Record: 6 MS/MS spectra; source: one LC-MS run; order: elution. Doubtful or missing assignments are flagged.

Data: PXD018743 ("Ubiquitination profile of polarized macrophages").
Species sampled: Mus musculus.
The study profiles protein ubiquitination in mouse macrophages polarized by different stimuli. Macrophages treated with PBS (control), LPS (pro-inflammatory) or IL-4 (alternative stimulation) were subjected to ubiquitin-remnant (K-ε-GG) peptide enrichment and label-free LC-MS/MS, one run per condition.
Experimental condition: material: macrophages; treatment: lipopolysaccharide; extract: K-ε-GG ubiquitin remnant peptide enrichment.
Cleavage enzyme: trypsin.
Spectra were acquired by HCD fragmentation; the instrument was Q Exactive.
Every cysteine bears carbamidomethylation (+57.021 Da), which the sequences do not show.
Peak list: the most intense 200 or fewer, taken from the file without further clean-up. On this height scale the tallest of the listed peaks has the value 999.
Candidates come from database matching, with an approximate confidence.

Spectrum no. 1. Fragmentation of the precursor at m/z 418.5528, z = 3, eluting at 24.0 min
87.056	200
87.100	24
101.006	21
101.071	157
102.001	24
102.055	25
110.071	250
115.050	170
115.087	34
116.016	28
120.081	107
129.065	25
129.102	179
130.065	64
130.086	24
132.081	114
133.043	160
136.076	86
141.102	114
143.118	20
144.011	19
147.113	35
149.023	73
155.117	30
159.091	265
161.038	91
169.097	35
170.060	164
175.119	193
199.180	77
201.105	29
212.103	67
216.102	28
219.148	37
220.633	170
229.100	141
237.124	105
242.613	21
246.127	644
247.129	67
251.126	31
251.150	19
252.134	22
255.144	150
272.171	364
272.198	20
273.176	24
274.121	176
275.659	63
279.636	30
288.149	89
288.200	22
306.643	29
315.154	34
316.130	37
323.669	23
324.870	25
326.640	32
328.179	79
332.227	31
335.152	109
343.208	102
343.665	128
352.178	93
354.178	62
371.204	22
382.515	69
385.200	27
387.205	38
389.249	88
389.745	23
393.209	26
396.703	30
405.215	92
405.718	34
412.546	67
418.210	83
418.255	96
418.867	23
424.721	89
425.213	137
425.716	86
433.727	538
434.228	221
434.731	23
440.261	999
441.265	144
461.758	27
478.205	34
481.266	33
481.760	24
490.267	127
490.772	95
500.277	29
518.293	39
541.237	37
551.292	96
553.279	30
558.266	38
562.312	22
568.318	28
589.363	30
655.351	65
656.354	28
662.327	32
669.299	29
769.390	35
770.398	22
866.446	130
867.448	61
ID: WEK(gg)QQPAPR, probability 99%
Peak labels:
* 175.119 = y1
* 272.171 = y2
* 343.208 = y3
* 440.261 = y4
* 220.633 = y4^2
* 568.318 = y5
* 316.130 = b2
* 558.266 = b3
* 279.636 = b3^2
* 343.665 = b4^2
* 255.144 = y2-NH3
* 551.292 = y5-NH3
* 541.237 = b3-NH3
* 669.299 = b4-NH3
* 335.152 = b4-NH3^2
* 412.546 = prec-H2O^3
* 354.178 = int QQP
* 425.213 = int QQPA
* 101.071 = immonium Q
* 102.055 = immonium E
* 159.091 = immonium W
* 273.176 = y2 13C
* 441.265 = y4 13C

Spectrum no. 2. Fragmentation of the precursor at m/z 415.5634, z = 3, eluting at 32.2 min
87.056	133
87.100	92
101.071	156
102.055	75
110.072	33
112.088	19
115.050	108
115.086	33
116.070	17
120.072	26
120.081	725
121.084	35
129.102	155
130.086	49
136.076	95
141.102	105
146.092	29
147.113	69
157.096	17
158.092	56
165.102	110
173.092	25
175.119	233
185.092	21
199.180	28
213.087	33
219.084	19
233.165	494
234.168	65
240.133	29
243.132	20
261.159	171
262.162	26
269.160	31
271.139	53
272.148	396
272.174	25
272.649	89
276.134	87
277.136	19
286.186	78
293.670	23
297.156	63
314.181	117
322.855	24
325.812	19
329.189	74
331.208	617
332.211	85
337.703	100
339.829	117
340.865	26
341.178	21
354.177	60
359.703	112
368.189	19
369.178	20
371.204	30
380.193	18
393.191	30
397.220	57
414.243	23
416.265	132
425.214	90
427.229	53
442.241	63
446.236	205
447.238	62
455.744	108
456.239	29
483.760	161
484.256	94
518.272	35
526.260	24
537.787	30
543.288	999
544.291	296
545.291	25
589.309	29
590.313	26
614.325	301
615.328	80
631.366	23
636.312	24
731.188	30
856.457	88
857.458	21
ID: IFQK(gg)APDGVR, probability 99%
Peak labels:
* 175.119 = y1
* 331.208 = y3
* 446.236 = y4
* 543.288 = y5
* 272.148 = y5^2
* 614.325 = y6
* 856.457 = y7
* 261.159 = b2
* 158.092 = y1-NH3
* 314.181 = y3-NH3
* 526.260 = y5-NH3
* 483.760 = y8-H2O^2
* 371.204 = b3-H2O
* 233.165 = a2
* 129.102 = int GV-CO
* 157.096 = int GV
* 185.092 = int PD-CO
* 213.087 = int PD
* 276.134 = int FQ
* 369.178 = int PDGV
* 442.241 = int QK(gg)A
* 518.272 = int FQK(gg)
* 589.309 = int FQK(gg)A
* 101.071 = immonium Q
* 112.088 = immonium R-NH3
* 120.081 = immonium F
* 121.084 = immonium F 13C
* 234.168 = a2 13C
* 262.162 = b2 13C
* 272.649 = y5^2 13C
* 277.136 = int FQ 13C
* 332.211 = y3 13C
* 447.238 = y4 13C
* 544.291 = y5 13C
* 545.291 = y5 13C2
* 615.328 = y6 13C
* 857.458 = y7 13C

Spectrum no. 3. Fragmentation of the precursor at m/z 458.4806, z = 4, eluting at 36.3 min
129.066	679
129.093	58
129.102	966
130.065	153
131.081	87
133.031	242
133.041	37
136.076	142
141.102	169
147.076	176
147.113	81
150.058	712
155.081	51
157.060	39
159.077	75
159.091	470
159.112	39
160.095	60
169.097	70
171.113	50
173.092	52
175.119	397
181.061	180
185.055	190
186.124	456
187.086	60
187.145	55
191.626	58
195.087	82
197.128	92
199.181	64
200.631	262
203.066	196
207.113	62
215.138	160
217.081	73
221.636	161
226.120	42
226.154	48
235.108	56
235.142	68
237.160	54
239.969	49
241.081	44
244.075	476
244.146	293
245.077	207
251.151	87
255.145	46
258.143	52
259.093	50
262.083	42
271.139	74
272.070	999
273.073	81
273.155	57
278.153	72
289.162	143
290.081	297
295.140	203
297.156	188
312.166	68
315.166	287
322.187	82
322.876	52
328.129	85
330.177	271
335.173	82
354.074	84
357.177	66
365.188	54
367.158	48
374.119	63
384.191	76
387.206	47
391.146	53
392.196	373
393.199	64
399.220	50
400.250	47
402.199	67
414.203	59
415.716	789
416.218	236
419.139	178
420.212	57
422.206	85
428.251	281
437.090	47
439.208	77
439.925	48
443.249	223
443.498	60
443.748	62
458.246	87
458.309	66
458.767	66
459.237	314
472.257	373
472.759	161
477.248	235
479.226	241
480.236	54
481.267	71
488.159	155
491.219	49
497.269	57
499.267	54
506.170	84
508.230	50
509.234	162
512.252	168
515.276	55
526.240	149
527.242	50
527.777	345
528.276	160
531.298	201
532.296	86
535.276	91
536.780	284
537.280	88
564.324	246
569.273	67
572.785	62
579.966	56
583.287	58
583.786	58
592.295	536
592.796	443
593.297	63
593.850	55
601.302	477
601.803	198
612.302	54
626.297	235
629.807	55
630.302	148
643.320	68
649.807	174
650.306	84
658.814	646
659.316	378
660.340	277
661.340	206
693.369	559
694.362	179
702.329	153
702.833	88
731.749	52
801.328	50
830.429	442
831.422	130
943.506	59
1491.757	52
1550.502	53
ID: GKELSDEELHEK(gg)FR, probability 99%
Peak labels:
* 175.119 = y1
* 322.187 = y2
* 564.324 = y3
* 693.369 = y4
* 830.429 = y5
* 415.716 = y5^2
* 943.506 = y6
* 472.257 = y6^2
* 536.780 = y7^2
* 601.302 = y8^2
* 658.814 = y9^2
* 702.329 = y10^2
* 186.124 = b2
* 315.166 = b3
* 428.251 = b4
* 515.276 = b5
* 258.143 = b5^2
* 630.302 = b6
* 527.777 = y7-H2O^2
* 592.295 = y8-H2O^2
* 649.807 = y9-H2O^2
* 169.097 = b2-NH3
* 297.156 = b3-H2O
* 497.269 = b5-H2O
* 612.302 = b6-H2O
* 374.119 = int DEE
* 509.234 = int EELH
* 416.218 = y5^2 13C
* 472.759 = y6^2 13C
* 528.276 = y7-H2O^2 13C
* 537.280 = y7^2 13C
* 592.796 = y8-H2O^2 13C
* 593.297 = y8-H2O^2 13C2
* 601.803 = y8^2 13C
* 650.306 = y9-H2O^2 13C
* 659.316 = y9^2 13C
* 702.833 = y10^2 13C

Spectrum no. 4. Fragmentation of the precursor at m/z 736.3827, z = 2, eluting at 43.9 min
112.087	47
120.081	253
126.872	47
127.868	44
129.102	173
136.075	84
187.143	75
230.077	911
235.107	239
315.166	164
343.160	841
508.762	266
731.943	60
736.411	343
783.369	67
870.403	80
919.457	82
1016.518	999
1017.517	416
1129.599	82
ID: DNLIPCK(gg)EAGLK, probability 90%
Peak labels:
* 919.457 = y7
* 1016.518 = y8
* 508.762 = y8^2
* 1129.599 = y9
* 230.077 = b2
* 343.160 = b3
* 129.102 = y1-H2O
* 315.166 = a3
* 1017.517 = y8 13C

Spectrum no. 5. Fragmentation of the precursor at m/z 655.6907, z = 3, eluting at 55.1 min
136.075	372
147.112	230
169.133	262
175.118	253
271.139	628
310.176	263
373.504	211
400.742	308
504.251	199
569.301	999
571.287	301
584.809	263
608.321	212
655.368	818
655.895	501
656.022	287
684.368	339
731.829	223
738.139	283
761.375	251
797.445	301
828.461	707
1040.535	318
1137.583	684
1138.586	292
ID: FK(gg)NKPVPDQIINFYK, probability 75%; FKNK(gg)PVPDQIINFYK, probability 20%
Peak labels under the best match:
* 147.112 = y1
* 310.176 = y2
* 571.287 = y4
* 684.368 = y5
* 797.445 = y6
* 1137.583 = y9
* 569.301 = y9^2
* 504.251 = b3
* 828.461 = b6
* 1040.535 = b8
* 584.809 = b9^2
* 136.075 = immonium Y
* 1138.586 = y9 13C

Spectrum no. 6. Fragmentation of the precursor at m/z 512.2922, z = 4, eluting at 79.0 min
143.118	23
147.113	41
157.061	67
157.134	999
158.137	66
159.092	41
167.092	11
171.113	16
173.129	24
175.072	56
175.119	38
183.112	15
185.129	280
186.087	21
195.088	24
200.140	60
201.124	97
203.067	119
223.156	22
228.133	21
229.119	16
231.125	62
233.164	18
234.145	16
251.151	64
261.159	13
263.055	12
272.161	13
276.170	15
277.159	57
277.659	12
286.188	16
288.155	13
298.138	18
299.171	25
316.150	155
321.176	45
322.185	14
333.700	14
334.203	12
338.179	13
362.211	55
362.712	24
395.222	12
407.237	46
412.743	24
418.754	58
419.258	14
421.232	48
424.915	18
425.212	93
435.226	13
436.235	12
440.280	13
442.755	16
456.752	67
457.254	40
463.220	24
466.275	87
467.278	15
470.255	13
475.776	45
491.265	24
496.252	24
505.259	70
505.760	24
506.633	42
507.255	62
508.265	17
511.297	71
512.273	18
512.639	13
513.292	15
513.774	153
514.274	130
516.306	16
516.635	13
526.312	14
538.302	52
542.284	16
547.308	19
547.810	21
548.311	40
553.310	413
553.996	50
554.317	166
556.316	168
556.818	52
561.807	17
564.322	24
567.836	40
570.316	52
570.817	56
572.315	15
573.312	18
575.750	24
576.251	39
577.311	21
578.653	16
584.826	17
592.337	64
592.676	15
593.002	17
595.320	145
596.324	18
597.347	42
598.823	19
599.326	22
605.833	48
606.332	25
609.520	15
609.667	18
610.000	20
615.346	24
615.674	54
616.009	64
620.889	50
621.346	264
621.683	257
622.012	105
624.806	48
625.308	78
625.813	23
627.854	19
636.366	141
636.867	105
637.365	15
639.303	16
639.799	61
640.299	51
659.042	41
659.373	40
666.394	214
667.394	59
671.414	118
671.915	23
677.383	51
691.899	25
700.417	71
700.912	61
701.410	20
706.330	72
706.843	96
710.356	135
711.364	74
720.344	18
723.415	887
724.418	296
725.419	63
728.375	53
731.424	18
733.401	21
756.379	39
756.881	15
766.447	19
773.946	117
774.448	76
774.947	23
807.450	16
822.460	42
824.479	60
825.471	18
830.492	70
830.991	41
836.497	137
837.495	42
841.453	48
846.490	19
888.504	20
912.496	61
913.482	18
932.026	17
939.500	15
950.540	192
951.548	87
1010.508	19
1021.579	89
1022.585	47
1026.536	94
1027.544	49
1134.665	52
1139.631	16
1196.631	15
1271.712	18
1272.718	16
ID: ALSDLFKHLANIGLSYRK, probability 99%
Peak labels:
* 147.113 = y1
* 466.275 = y3
* 553.310 = y4
* 277.159 = y4^2
* 666.394 = y5
* 333.700 = y5^2
* 723.415 = y6
* 362.211 = y6^2
* 836.497 = y7
* 418.754 = y7^2
* 950.540 = y8
* 475.776 = y8^2
* 1021.579 = y9
* 1134.665 = y10
* 567.836 = y10^2
* 1271.712 = y11
* 636.366 = y11^2
* 700.417 = y12^2
* 773.946 = y13^2
* 516.306 = y13^3
* 830.492 = y14^2
* 553.996 = y14^3
* 592.337 = y15^3
* 621.346 = y16^3
* 659.042 = y17^3
* 185.129 = b2
* 272.161 = b3
* 912.496 = b8
* 456.752 = b8^2
* 605.833 = b11^2
* 286.188 = y2-NH3
* 627.854 = y11-NH3^2
* 691.899 = y12-NH3^2
* 157.134 = a2
* 143.118 = int IG-CO
* 171.113 = int IG
* 173.129 = int LS-CO
* 175.072 = int SD-CO
* 183.112 = int LS-H2O
* 186.087 = int AN
* 200.140 = int NI-CO
* 201.124 = int LS
* 203.067 = int SD
* 223.156 = int HL-CO
* 228.133 = int NI
* 229.119 = int DL
* 233.164 = int LF-CO
* 251.151 = int HL
* 261.159 = int LF
* 276.170 = int FK
* 298.138 = int LSD-H2O
* 299.171 = int LAN
* 316.150 = int LSD
* 322.185 = int HLA
* 463.220 = int SDLF
* 526.312 = int LFKH
* 158.137 = a2 13C
* 277.659 = y4^2 13C
* 334.203 = y5^2 13C
* 362.712 = y6^2 13C
* 419.258 = y7^2 13C
* 457.254 = b8^2 13C
* 467.278 = y3 13C
* 554.317 = y4 13C
* 592.676 = y15^3 13C
* 606.332 = b11^2 13C
* 621.683 = y16^3 13C
* 622.012 = y16^3 13C2
* 636.867 = y11^2 13C
* 637.365 = y11^2 13C2
* 659.373 = y17^3 13C
* 667.394 = y5 13C
* 700.912 = y12^2 13C
* 701.410 = y12^2 13C2
* 724.418 = y6 13C
* 725.419 = y6 13C2
* 774.448 = y13^2 13C
* 774.947 = y13^2 13C2
* 830.991 = y14^2 13C
* 837.495 = y7 13C
* 951.548 = y8 13C
* 1022.585 = y9 13C
* 1272.718 = y11 13C